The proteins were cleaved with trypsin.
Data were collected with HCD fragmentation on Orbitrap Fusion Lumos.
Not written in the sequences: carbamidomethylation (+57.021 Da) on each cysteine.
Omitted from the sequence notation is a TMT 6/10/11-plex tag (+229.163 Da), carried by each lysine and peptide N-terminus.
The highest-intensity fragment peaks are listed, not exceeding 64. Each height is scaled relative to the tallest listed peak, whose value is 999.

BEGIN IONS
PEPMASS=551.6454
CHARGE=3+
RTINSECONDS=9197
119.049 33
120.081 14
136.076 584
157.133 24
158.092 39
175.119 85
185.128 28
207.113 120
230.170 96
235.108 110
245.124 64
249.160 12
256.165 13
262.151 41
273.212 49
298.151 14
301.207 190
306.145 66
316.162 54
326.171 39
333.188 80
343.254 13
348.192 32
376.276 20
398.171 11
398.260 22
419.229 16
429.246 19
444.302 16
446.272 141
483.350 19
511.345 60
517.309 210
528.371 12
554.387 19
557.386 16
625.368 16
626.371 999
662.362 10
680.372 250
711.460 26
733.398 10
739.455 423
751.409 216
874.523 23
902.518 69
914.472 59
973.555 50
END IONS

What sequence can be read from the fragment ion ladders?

At charge 3+, a precursor m/z of 551.6454 gives a neutral mass of 1651.914 Da.

Here is the y series, read from the C-terminus and starting from water plus a proton (19.018):
y1 175.119: +156.101 = R
y2 262.151: +87.032 = S
y3 333.188: +71.037 = A
y4 446.272: +113.084 = L/I
y5 517.309: +71.037 = A
y6 680.372: +163.063 = Y
y7 751.409: +71.037 = A
y8 914.472: +163.063 = Y
Taking the last y ion from MH+ leaves 738.45 = a gap (residues unknown)

The b-ion series, read from the N-terminus, with a start of 1.007 (one proton):
b1 301.207: +300.200 = A with the terminal +229.16
b2 398.260: +97.053 = P
b3 511.345: +113.085 = L/I
b4 626.371: +115.026 = D
b5 739.455: +113.084 = L/I
b6 902.518: +163.063 = Y
b7 973.555: +71.037 = A

The peptide assignment is APLDLYAYALASR, for which the calculated mass is 1651.914 Da. The steps do not tell L from I, so the letters chosen there are not shown by the ladders.

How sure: very strong
What each peak is:
136.076 → imm(Y)
157.133 → int(AL-CO)
158.092 → y1-NH3
175.119 → y1
185.128 → int(AL)
207.113 → int(YA-CO)
230.170 → tag ion
235.108 → int(YA)
245.124 → y2-NH3
256.165 → int(ALA)
262.151 → y2
273.212 → a1
301.207 → b1
306.145 → int(AYA)
316.162 → y3-NH3
326.171 → int(PLD)
333.188 → y3
348.192 → int(LYA)
398.171 → int(YAY)
398.260 → b2
419.229 → y11+++
429.246 → y4-NH3
446.272 → y4
483.350 → a3
511.345 → b3
517.309 → y5
626.371 → b4
662.362 → y6-H2O
680.372 → y6
711.460 → a5
733.398 → y7-H2O
739.455 → b5
751.409 → y7
874.523 → a6
902.518 → b6
914.472 → y8
973.555 → b7